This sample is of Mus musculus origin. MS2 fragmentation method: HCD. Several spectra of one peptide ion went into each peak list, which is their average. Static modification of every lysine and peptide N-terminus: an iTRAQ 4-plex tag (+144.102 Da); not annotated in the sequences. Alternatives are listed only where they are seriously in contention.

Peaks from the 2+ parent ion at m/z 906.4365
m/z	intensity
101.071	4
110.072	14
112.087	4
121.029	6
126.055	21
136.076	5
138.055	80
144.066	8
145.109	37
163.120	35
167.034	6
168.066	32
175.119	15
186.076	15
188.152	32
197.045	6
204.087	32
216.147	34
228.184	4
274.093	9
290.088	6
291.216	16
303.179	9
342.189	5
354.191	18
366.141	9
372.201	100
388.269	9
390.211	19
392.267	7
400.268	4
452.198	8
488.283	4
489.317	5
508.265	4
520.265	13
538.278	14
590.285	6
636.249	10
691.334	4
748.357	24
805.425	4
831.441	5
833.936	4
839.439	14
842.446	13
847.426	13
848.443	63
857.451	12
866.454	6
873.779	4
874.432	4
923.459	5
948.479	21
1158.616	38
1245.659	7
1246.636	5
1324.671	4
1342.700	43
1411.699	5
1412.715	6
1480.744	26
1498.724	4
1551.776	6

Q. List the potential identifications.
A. ASS(+79.97)PSPLTVGTAESQR - 0.95

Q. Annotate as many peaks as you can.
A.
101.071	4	imm. Q
110.072	14	?
112.087	4	imm. R-NH3
121.029	6	?
126.055	21	?
136.076	5	?
138.055	80	?
144.066	8	?
145.109	37	whole tag
163.120	35	?
167.034	6	?
168.066	32	?
175.119	15	y(1)
186.076	15	?
188.152	32	a(1)
197.045	6	?
204.087	32	?
216.147	34	b(1)
228.184	4	?
274.093	9	?
290.088	6	?
291.216	16	?
303.179	9	b(2)
342.189	5	?
354.191	18	?
366.141	9	?
372.201	100	b(3)-H3PO4
388.269	9	?
390.211	19	y(3)
392.267	7	?
400.268	4	?
452.198	8	?
488.283	4	?
489.317	5	?
508.265	4	?
520.265	13	?
538.278	14	?
590.285	6	y(5)
636.249	10	b(5)-H2O
691.334	4	y(6)
748.357	24	y(7)
805.425	4	?
831.441	5	?
833.936	4	?
839.439	14	?
842.446	13	?
847.426	13	y(8)
848.443	63	?
857.451	12	precursor-H3PO4^2+
866.454	6	?
873.779	4	?
874.432	4	?
923.459	5	?
948.479	21	y(9)
1158.616	38	y(11)
1245.659	7	y(12)
1246.636	5	?
1324.671	4	b(13)-H3PO4
1342.700	43	y(13)
1411.699	5	?
1412.715	6	?
1480.744	26	?
1498.724	4	?
1551.776	6	?

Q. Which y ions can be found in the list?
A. y1, y3, y5, y6, y7, y8, y9, y11, y12 and y13.